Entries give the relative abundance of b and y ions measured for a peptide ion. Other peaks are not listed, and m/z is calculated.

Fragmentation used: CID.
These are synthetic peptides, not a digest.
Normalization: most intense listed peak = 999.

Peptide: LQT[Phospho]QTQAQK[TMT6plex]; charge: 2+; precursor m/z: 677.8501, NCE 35
575.371/999 "y(3)"
376.276/739 "y(1)"
804.478/599 "y(5)"
621.308/549 "y(8)(2+)"
504.334/480 "y(2)"
703.430/430 "y(4)"
652.270/370 "b(5)"
551.223/270 "b(4)"
932.536/230 "y(6)"
1113.550/150 "y(7)"
423.164/140 "b(3)"
780.329/130 "b(6)"
979.424/130 "b(8)"
557.279/120 "y(7)(2+)"
851.366/100 "b(7)"
242.150/80 "b(2)"
352.219/30 "y(4)(2+)"
402.742/20 "y(5)(2+)"
466.772/20 "y(6)(2+)"

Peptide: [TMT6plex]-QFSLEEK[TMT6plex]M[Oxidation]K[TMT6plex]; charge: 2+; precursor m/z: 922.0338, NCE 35
880.569/999 "y(3)"
834.456/591 "b(5)"
963.498/459 "b(6)"
1320.756/357 "b(7)"
743.423/347 "y(8)(2+)"
1009.612/326 "y(4)"
592.329/285 "b(3)"
705.413/285 "b(4)"
1485.839/265 "y(8)"
505.297/245 "b(2)"
1138.654/245 "y(5)"
1338.770/235 "y(7)"
358.229/214 "b(1)"
376.276/173 "y(1)"
660.882/153 "b(7)(2+)"
1467.792/143 "b(8)"
523.311/112 "y(2)"
734.400/112 "b(8)(2+)"
1251.738/71 "y(6)"
669.889/41 "y(7)(2+)"
626.373/31 "y(6)(2+)"

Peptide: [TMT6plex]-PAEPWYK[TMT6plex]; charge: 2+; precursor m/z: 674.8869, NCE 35
822.471/999 "y(4)"
527.303/759 "b(3)"
398.260/190 "b(2)"
539.339/150 "y(2)"
376.276/120 "y(1)"
951.514/80 "y(5)"
973.498/70 "b(6)"
810.435/60 "b(5)"
725.418/50 "y(3)"
1022.551/50 "y(6)"
624.355/30 "b(4)"

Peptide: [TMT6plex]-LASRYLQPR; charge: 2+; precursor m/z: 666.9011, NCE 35
657.424/999 "b(4)"
1061.630/636 "b(7)"
531.319/590 "b(7)(2+)"
579.845/500 "b(8)(2+)"
1158.683/363 "b(8)"
676.378/318 "y(5)"
272.172/227 "y(2)"
343.254/227 "b(1)"
501.323/227 "b(3)"
933.572/227 "b(6)"
513.314/182 "y(4)"
400.230/136 "y(3)"
414.291/136 "b(2)"
467.290/136 "b(6)(2+)"
820.488/136 "b(5)"
410.748/91 "b(5)(2+)"
495.778/91 "y(8)(2+)"
990.548/91 "y(8)"
329.216/45 "b(4)(2+)"
460.259/45 "y(7)(2+)"
832.479/45 "y(6)"

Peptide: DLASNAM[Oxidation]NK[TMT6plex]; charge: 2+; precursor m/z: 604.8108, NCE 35
572.267/999 "b(6)"
376.276/909 "y(1)"
980.503/420 "y(7)"
490.319/400 "y(2)"
833.346/300 "b(8)"
719.303/210 "b(7)"
490.755/170 "y(7)(2+)"
501.230/50 "b(5)"
455.237/30 "y(6)(2+)"
229.118/20 "b(2)"
387.187/20 "b(4)"
822.434/20 "y(5)"
708.391/10 "y(4)"

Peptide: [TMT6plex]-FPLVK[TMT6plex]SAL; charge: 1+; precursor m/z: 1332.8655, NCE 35
956.634/999 "y(7)"
1043.702/529 "b(5)"
1201.771/360 "b(7)"
1130.734/280 "b(6)"
686.444/140 "b(4)"
647.429/110 "y(4)"
587.375/80 "b(3)"
746.497/70 "y(5)"
377.239/10 "b(1)"
474.291/10 "b(2)"
859.581/10 "y(6)"

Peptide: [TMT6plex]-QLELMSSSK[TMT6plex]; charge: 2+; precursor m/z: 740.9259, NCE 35
600.355/999 "b(3)"
881.496/919 "y(6)"
637.372/849 "y(4)"
713.440/839 "b(4)"
768.412/799 "y(5)"
358.229/719 "b(1)"
1123.623/709 "y(8)"
844.480/549 "b(5)"
1010.539/519 "y(7)"
471.313/470 "b(2)"
376.276/460 "y(1)"
550.340/290 "y(3)"
931.512/270 "b(6)"
1105.576/250 "b(8)"
463.308/230 "y(2)"
1018.544/80 "b(7)"
505.773/20 "y(7)(2+)"

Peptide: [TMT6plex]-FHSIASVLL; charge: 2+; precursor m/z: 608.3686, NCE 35
542.821/999 "b(8)(2+)"
486.279/529 "b(7)(2+)"
393.229/180 "b(5)(2+)"
514.298/120 "b(2)"
436.745/110 "b(6)(2+)"
971.551/90 "b(7)"
714.414/70 "b(4)"
502.324/60 "y(5)"
839.499/50 "y(8)"
245.186/40 "y(2)"
420.253/40 "y(8)(2+)"
785.451/40 "b(5)"
357.710/30 "b(4)(2+)"
872.483/30 "b(6)"
344.254/20 "y(3)"
601.330/20 "b(3)"
431.286/10 "y(4)"

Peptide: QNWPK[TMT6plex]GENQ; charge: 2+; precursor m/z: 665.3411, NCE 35
544.290/999 "y(7)(2+)"
451.251/953 "y(6)(2+)"
1087.573/859 "y(7)"
901.494/743 "y(6)"
601.312/465 "y(8)(2+)"
592.307/349 "b(8)(2+)"
429.188/302 "b(3)"
535.285/302 "b(7)(2+)"
243.109/256 "b(2)"
442.253/256 "b(5)(2+)"
526.241/232 "b(4)"
1069.563/232 "b(7)"
447.183/163 "y(4)"
883.499/163 "b(5)"
261.119/139 "y(2)"
470.764/116 "b(6)(2+)"
804.441/93 "y(5)"
402.724/46 "y(5)(2+)"
940.520/46 "b(6)"
390.162/23 "y(3)"

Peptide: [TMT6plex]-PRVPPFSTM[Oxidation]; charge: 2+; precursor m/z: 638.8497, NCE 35
556.327/999 "b(8)(2+)"
582.393/310 "b(3)"
695.307/240 "y(6)"
598.254/210 "y(5)"
505.803/180 "b(7)(2+)"
923.566/180 "b(6)"
483.324/140 "b(2)"
1010.598/130 "b(7)"
462.287/110 "b(6)(2+)"
1111.646/100 "b(8)"
267.101/60 "y(2)"
388.753/40 "b(5)(2+)"
794.375/40 "y(7)"
679.445/30 "b(4)"
340.226/20 "b(4)(2+)"
354.133/20 "y(3)"
501.201/10 "y(4)"
776.498/10 "b(5)"